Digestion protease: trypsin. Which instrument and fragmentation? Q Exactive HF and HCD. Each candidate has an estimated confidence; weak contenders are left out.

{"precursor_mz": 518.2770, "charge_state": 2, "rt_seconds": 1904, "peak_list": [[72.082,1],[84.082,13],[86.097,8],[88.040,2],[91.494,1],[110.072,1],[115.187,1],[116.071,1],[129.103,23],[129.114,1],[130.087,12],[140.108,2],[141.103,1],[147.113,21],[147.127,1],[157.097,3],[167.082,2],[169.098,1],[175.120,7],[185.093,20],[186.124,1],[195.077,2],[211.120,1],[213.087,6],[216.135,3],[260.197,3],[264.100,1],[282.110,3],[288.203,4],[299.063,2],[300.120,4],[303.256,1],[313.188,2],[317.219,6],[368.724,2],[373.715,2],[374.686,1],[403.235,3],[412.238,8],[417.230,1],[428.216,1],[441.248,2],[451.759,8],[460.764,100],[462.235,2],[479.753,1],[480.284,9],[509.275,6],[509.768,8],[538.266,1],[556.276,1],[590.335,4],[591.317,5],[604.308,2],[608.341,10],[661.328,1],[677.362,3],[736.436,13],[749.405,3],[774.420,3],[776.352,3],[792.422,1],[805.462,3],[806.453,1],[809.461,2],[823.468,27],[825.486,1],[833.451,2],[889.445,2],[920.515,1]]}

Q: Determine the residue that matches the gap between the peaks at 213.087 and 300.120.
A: That is a gap of 87.033, so it matches serine (S) (residue mass 87.032).

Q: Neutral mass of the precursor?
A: With 1.00728 as the proton mass, (m/z − 1.00728) × 2 = 1034.539 Da.

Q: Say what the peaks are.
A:
ion	m/z
immonium K-NH3	84.082
immonium L/I	86.097
a1	88.040
y1-H2O	129.103
y1-NH3	130.087
y1	147.113
a2	185.093
b2-H2O	195.077
b2	213.087
int SK	216.135
y2	260.197
b3-H2O	282.110
b3	300.120
int PSK	313.188
y3	317.219
y6++	368.724
y7-H2O++	403.235
y7++	412.238
b4	428.216
int PSKQ	441.248
y8-H2O++	451.759
y8++	460.764
int QYGL	462.235
y4	480.284
parent-H2O++	509.275
parent-NH3++	509.768
b5-H2O	538.266
b5	556.276
y5-NH3	591.317
int PSKQY	604.308
y5	608.341
int PSKQYG	661.328
y6	736.436
b7	776.352
y7-H2O	805.462
y7	823.468
b8	889.445
y8	920.515

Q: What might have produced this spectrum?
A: DPSKQYGLK
Confidence: 99%